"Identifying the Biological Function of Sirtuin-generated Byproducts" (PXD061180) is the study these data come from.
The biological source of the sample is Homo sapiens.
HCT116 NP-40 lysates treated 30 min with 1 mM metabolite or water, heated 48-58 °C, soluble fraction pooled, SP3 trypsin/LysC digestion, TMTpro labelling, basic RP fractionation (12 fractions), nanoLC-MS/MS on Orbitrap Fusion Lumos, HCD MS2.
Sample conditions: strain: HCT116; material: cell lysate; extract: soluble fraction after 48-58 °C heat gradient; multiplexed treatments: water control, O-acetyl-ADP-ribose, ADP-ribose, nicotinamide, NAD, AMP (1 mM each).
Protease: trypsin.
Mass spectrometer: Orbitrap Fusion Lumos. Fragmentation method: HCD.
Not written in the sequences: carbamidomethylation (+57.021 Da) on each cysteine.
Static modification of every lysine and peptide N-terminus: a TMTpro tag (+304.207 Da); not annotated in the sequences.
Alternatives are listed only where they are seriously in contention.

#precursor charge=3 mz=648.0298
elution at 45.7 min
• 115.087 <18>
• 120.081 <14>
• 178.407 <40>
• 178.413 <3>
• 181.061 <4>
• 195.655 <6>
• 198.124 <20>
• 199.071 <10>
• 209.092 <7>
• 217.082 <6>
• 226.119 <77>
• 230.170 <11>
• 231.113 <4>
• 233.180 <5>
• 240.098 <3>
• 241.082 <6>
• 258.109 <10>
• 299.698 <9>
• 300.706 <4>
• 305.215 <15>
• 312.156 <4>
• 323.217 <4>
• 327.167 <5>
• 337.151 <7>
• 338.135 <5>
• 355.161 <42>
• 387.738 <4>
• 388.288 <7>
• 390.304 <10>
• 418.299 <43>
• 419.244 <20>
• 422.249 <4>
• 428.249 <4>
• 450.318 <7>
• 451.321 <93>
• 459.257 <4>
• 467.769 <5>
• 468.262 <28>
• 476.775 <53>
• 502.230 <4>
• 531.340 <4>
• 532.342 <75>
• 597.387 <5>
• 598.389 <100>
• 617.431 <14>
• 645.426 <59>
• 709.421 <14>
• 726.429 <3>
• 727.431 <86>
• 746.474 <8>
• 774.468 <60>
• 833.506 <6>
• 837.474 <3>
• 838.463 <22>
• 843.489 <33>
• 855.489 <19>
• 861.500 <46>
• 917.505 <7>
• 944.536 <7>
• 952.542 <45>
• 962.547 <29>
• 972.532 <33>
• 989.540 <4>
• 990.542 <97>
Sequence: INLESEPQEFK (0.99)
Mods: only the fixed ones | Formula: C75[13C]14H142N16[15N]4O27 | Calculated monoisotopic mass: 1941.0704 Da | Matched intensity: 87% | Neutral mass: 1941.068 Da
Explained peaks:
• 115.087 <18> = n/a
• 120.081 <14> = immonium F
• 178.407 <40> = n/a
• 178.413 <3> = n/a
• 181.061 <4> = n/a
• 195.655 <6> = n/a
• 198.124 <20> = int PQ-28
• 199.071 <10> = int ES-18
• 209.092 <7> = n/a
• 217.082 <6> = int ES
• 226.119 <77> = int PQ
• 230.170 <11> = n/a
• 231.113 <4> = n/a
• 233.180 <5> = n/a
• 240.098 <3> = int QE-18
• 241.082 <6> = n/a
• 258.109 <10> = int QE
• 299.698 <9> = y2^2+
• 300.706 <4> = n/a
• 305.215 <15> = cleaved tag
• 312.156 <4> = n/a
• 323.217 <4> = n/a
• 327.167 <5> = n/a
• 337.151 <7> = int EPQ-18
• 338.135 <5> = n/a
• 355.161 <42> = int EPQ
• 387.738 <4> = n/a
• 388.288 <7> = n/a
• 390.304 <10> = a1
• 418.299 <43> = b1
• 419.244 <20> = y4-18^2+
• 422.249 <4> = n/a
• 428.249 <4> = y4^2+
• 450.318 <7> = n/a
• 451.321 <93> = y1
• 459.257 <4> = n/a
• 467.769 <5> = y5-18^2+
• 468.262 <28> = y5-17^2+
• 476.775 <53> = y5^2+
• 502.230 <4> = int PQEF
• 531.340 <4> = n/a
• 532.342 <75> = b2
• 597.387 <5> = n/a
• 598.389 <100> = y2
• 617.431 <14> = a3
• 645.426 <59> = b3
• 709.421 <14> = y3-18
• 726.429 <3> = n/a
• 727.431 <86> = y3
• 746.474 <8> = a4
• 774.468 <60> = b4
• 833.506 <6> = a5
• 837.474 <3> = y4-18
• 838.463 <22> = y4-17
• 843.489 <33> = b5-18
• 855.489 <19> = y4
• 861.500 <46> = b5
• 917.505 <7> = n/a
• 944.536 <7> = n/a
• 952.542 <45> = y5
• 962.547 <29> = a6
• 972.532 <33> = b6-18
• 989.540 <4> = n/a
• 990.542 <97> = b6